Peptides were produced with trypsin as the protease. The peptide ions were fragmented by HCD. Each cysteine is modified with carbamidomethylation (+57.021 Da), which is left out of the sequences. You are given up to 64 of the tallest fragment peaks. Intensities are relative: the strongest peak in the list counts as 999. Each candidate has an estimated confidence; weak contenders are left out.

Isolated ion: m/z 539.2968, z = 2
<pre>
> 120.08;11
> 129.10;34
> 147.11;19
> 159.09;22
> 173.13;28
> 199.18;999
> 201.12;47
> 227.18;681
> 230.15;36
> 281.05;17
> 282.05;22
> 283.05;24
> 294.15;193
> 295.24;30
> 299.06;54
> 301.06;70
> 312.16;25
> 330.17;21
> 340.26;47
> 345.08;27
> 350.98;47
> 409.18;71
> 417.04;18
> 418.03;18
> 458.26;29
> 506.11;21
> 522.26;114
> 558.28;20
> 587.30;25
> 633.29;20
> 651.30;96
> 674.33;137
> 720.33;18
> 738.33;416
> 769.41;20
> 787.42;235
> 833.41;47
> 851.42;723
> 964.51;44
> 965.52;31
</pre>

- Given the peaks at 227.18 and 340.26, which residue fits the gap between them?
  Subtraction gives 113.08, which matches the residue mass of leucine or isoleucine (L/I) (113.08).

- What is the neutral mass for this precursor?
  Taking the proton mass 1.00728 off the m/z and then multiplying by 2 gives 1076.579 Da.

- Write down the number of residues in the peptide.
  Residues: 9.

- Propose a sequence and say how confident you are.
  LLLSELDM(ox)K
Conf.: confident, 99%

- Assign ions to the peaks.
  129.10 y1-H2O
147.11 y1
173.13 internal LS-CO
199.18 a2
201.12 internal LS
227.18 b2
230.15 y2-CH4SO
294.15 y2
312.16 internal LSE-H2O
330.17 internal LSE
340.26 b3
409.18 y3
458.26 y4-CH4SO
522.26 y4
587.30 y5-CH4SO
633.29 y5-H2O
651.30 y5
674.33 y6-CH4SO
720.33 y6-H2O
738.33 y6
787.42 y7-CH4SO
833.41 y7-H2O
851.42 y7
964.51 y8

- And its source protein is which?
  Coiled-coil domain-containing protein 33 (CCDC33, Q8N5R6), residues 695 to 703.

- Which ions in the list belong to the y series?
  y1, y2, y3, y4, y5, y6, y7 and y8.